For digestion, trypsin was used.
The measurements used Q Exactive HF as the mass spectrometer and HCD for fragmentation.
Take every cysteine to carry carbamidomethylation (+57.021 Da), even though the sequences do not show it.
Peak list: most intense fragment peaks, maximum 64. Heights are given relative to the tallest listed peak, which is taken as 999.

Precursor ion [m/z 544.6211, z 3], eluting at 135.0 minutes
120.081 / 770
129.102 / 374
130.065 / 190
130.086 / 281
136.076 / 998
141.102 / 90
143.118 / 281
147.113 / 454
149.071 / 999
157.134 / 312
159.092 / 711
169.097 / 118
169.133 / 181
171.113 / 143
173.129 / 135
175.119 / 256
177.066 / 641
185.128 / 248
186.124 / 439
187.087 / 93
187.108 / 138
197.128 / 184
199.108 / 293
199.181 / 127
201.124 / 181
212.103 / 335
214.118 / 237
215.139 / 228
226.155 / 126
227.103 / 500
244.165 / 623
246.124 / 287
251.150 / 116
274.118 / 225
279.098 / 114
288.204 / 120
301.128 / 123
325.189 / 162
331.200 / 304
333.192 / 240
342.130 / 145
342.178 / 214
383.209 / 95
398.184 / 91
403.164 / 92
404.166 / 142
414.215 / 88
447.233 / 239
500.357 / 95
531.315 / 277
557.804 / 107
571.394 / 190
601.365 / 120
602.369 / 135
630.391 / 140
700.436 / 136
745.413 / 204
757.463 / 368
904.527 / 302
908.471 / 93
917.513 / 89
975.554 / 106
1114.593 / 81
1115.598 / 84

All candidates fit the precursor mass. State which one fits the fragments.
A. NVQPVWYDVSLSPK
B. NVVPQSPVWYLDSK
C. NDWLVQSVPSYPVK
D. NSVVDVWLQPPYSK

NVQPVWYDVSLSPK, candidate A. b and y ions with a match: 9 for A, 2 for B, 1 for C and 2 for D.

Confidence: confident, 99%
Fragment ions: 136.08 -> Y immonium, 159.09 -> W immonium, 244.17 -> y2, 147.11 -> y1, 186.12 -> a2, 129.10 -> y1-H2O, 331.20 -> y3, 130.09 -> y1-NH3, 531.32 -> y5, 214.12 -> b2, 342.18 -> b3, 745.41 -> y7, 325.19 -> internal VQP, 630.39 -> y6, 226.16 -> y2-H2O, 383.21 -> internal PVW, 908.47 -> y8